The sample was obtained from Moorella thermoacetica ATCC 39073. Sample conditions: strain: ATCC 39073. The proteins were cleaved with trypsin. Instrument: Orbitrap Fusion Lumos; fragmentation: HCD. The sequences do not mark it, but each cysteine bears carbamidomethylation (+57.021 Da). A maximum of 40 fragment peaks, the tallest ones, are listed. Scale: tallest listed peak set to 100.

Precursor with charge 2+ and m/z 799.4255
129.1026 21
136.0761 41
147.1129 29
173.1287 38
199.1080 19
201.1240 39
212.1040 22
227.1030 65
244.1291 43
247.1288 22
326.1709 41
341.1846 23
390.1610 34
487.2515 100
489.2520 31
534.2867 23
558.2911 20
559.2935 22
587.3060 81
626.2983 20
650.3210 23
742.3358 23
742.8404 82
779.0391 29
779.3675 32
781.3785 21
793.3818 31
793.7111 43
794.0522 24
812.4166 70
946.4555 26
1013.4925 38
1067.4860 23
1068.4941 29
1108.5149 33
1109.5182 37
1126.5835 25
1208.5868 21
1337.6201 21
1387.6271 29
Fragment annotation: y1 +K = 147.1129, y5 = 587.3060, y7 +PQ = 812.4166, y9 +SN = 1013.4925, y10 +L = 1126.5835, b2 +SI = 201.1240, y1-H2O = 129.1026, b4-H2O = 341.1846, a2 = 173.1287
Likeliest peptide: SIASLLSNPQPEDVK
Conf.: fairly confident, 90%
Next best: none found
Chemical formula: C69H116N18O25 | Calculated mass: 1596.8359 Da | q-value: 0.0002 | Residues the ladder does not order: S1-I2, A3-L5, S7-N8, P9-Q10, P11-V14